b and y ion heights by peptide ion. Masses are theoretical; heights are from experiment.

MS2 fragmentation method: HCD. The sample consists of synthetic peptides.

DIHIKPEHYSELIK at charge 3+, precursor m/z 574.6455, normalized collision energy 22
147.113 285 y1+
229.118 114 b2+
260.197 57 y2+
366.177 514 b3+
373.281 114 y3+
417.229 29 b7++
445.243 257 y7++
479.261 200 b4+
485.759 542 b8++
558.290 285 y9++
567.291 314 b9++
589.356 143 y5+
607.356 57 b5+
610.807 57 b10++
622.338 400 y10++
675.328 314 b11++
678.880 999 y11++
731.870 628 b12++
747.409 799 y12++
752.419 285 y6+
788.412 457 b13++
833.452 86 b7+
889.478 29 y7+
1115.573 57 y9+

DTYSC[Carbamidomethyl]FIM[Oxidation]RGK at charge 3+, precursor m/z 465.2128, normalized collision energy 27
147.113 60 y1+
204.134 20 y2+
217.082 180 b2+
360.235 30 y3+
384.215 30 y6++
464.231 230 y7++
507.271 90 y4+
507.747 779 y8++
589.278 999 y9++
620.355 90 y5+
639.802 50 y10++
767.423 100 y6+
927.454 40 y7+
1014.486 20 y8+

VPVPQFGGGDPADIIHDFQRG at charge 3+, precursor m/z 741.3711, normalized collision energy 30
197.128 999 b2+
232.140 37 y2+
296.197 337 b3+
360.199 50 y3+
380.180 450 y6++
393.250 37 b4+
436.722 150 y7++
493.264 137 y8++
507.267 287 y4+
521.308 62 b5+
550.778 62 y9++
586.296 37 y10++
622.294 462 y5+
634.823 900 y11++
668.377 62 b6+
692.336 37 y12++
720.847 25 y13++
749.358 87 y14++
759.353 837 y6+
777.868 337 y15++
782.420 25 b8+
800.910 25 b16++
839.441 12 b9+
851.403 550 y16++
858.423 25 b17++
872.437 375 y7+
915.432 50 y17++
954.468 375 b10+
963.958 687 y18++
985.521 150 y8+
1013.492 100 y19++
1100.548 112 y9+
1122.558 12 b12+
1171.585 37 y10+
1237.585 162 b13+
1268.638 250 y11+
1350.669 37 b14+
1383.665 12 y12+
1440.687 12 y13+
1497.708 12 y14+
1554.729 25 y15+
1701.798 25 y16+

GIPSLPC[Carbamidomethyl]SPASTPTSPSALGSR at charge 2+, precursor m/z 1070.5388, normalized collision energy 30
171.113 20 b2+
175.119 70 y1+
268.166 30 b3+
319.172 140 y3+
355.198 310 b4+
432.257 70 y4+
468.282 220 b5+
664.844 70 y14++
687.378 320 y7+
708.360 70 y15++
774.410 110 y8+
812.397 60 b8+
836.902 829 y17++
893.444 150 y18++
972.511 999 y10+
985.486 559 y20++
1073.559 240 y11+
1160.591 210 y12+
1168.567 20 b12+
1231.628 80 y13+
1328.680 689 y14+
1415.713 190 y15+
1575.743 50 y16+
1672.796 629 y17+

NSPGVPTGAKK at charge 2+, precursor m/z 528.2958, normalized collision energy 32
147.113 60 y1+
202.082 210 b2+
275.208 30 y2+
299.135 20 b3+
301.187 20 y6++
356.156 30 b4+
403.266 30 y4+
427.758 999 y9++
471.274 80 y10++
504.314 20 y5+
601.367 849 y6+
700.435 60 y7+
757.457 180 y8+
854.509 619 y9+
941.541 10 y10+

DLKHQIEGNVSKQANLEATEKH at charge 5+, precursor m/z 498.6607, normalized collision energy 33
156.077 999 y1+
229.118 70 b2+
247.640 40 b4++
257.635 160 y4++
284.172 170 y2+
293.153 250 y5++
311.669 150 b5++
357.213 10 b3+
357.674 40 y6++
368.211 60 b6++
413.214 130 y3+
414.217 70 y7++
432.732 90 b7++
452.569 10 y12+++
461.243 60 b8++
471.238 20 y8++
493.263 30 b13+++
494.272 60 b4+
506.757 30 y9++
514.262 230 y4+
516.943 110 b14+++
518.265 200 b9++
554.957 90 b15+++
567.799 120 b10++
570.786 10 y10++
585.299 360 y5+
592.651 30 b16+++
611.315 90 b11++
622.331 70 b5+
634.833 20 y11++
675.362 20 b12++
678.349 40 y12++
714.342 90 y6+
735.415 30 b6+
739.392 20 b13++
774.910 50 b14++
813.416 10 y15++
827.426 20 y7+
831.932 80 b15++
864.457 20 b7+
888.474 10 b16++
1035.522 20 b9+

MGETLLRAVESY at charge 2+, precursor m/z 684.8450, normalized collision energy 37
182.081 999 y1+
189.069 430 b2+
269.113 589 y2+
318.112 250 b3+
398.156 20 y3+
401.218 70 b7++
419.159 90 b4+
436.737 30 b8++
532.244 30 b5+
645.328 20 b6+
724.362 310 y6+
801.429 260 b7+
837.446 629 y7+
872.466 290 b8+
950.531 410 y8+
971.534 240 b9+
1051.578 519 y9+
1100.577 420 b10+
1180.621 140 y10+
1187.609 70 b11+
1237.642 529 y11+

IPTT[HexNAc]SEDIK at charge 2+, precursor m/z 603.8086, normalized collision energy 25
147.113 120 y1+
211.144 150 b2+
260.197 999 y2+
312.192 40 b3+
375.224 50 y3+
504.266 20 y4+
547.267 480 y8++
591.298 50 y5+
895.425 30 y6+
947.420 250 b7+
996.473 170 y7+
1093.526 170 y8+

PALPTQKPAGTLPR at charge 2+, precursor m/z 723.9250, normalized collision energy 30
169.097 380 b2+
175.119 30 y1+
272.172 30 y2+
282.181 210 b3+
379.234 30 b4+
385.256 20 y3+
484.288 30 y9++
534.812 50 y10++
543.325 20 y5+
583.338 999 y11++
608.340 60 b6+
614.362 20 y6+
639.880 330 y12++
675.399 60 y13++
711.415 649 y7+
736.435 70 b7+
839.510 160 y8+
967.568 80 y9+
1068.616 80 y10+
1165.669 609 y11+
1278.753 30 y12+

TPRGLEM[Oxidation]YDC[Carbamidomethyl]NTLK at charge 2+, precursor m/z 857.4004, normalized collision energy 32
147.113 999 y1+
260.197 526 y2+
355.209 263 b3+
361.245 315 y3+
475.287 315 y4+
525.314 210 b5+
540.245 158 b9++
635.318 736 y5+
654.357 368 b6+
677.282 158 b11++
727.806 210 b12++
750.345 158 y6+
758.350 210 y12++
801.392 421 b7+
964.456 210 b8+
1079.483 789 b9+
1239.513 210 b10+
1454.604 263 b12+
1567.688 263 b13+

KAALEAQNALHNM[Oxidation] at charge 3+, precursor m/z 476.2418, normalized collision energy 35
166.053 150 y1+
200.139 70 b2+
257.155 70 b5++
271.176 190 b3+
280.096 390 y2+
292.674 70 b6++
301.142 40 y5++
356.703 10 b7++
384.261 679 b4+
417.155 749 y3+
449.243 40 b9++
513.303 999 b5+
530.239 609 y4+
584.340 519 b6+
601.276 340 y5+
712.399 240 b7+
715.319 480 y6+
826.442 40 b8+
843.378 20 y7+
914.415 20 y8+
1010.563 10 b10+